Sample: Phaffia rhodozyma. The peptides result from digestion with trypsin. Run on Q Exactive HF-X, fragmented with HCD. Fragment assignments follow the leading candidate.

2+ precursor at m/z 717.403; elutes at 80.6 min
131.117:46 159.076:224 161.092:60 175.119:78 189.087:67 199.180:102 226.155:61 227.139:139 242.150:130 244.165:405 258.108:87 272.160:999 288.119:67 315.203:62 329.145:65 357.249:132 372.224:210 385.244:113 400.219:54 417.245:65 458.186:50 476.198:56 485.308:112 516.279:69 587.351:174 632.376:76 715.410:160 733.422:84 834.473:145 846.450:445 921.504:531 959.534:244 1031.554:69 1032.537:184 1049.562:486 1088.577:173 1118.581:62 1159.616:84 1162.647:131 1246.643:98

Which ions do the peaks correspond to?
mz,ion
244.165,y2
315.203,y3
372.224,y4
485.308,y5
632.376,y6
733.422,y7
834.473,y8
921.504,y9
1049.562,y10
1162.647,y11
159.076,b2
272.160,b3
385.244,b4
226.155,y2-H2O
227.139,y2-NH3
715.410,y7-H2O
1031.554,y10-H2O
1032.537,y10-NH3
516.279,y10-H2O^2
357.249,a4
242.150,internal IQ

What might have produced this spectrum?
TGLIQSTTFLGAPK 99%
Another precursor seems to contribute: TSSAEIMQGIIER/2 at m/z 717.87, with y1 175.119, b2 189.087, y3 417.245, b5 476.198, y5 587.351, y7 846.450, y8 959.534, y9 1088.577, y10 1159.616, y11 1246.643